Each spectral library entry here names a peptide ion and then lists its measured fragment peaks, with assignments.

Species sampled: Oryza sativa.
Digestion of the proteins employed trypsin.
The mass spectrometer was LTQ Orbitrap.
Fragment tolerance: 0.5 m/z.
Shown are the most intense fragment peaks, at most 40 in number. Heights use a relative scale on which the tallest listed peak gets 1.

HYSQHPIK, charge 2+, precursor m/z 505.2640
228.08;0.07,
273.17;0.25 = a2,
301.17;0.62 = b2,
302.15;0.08,
327.47;0.06,
339.15;0.03,
340.21;0.05 = y3-NH3,
357.33;0.28 = y3,
375.77;0.06,
390.29;0.28,
390.97;0.10,
409.48;0.04,
418.45;0.54,
423.39;0.04,
432.43;0.48 = b7²⁺,
436.83;0.07 = y7²⁺,
441.46;0.11,
487.25;0.11,
488.01;0.14,
493.00;0.04,
494.23;0.05 = y4,
495.61;0.07,
496.47;1.00 = parent-H2O²⁺,
516.24;0.04 = b4,
622.35;0.04 = y5,
625.33;0.08 = a5,
635.31;0.08 = b5-H2O,
636.29;0.03,
653.32;0.47 = b5,
654.37;0.13 = b5 iso1,
683.01;0.03,
691.71;0.11,
692.62;0.07,
709.44;0.83 = y6,
710.44;0.20 = y6 iso1,
833.47;0.05,
863.42;0.19 = b7,
864.55;0.07 = b7 iso1,
872.47;0.41 = y7,
873.51;0.15 = y7 iso1
Assignment confidence: 0.99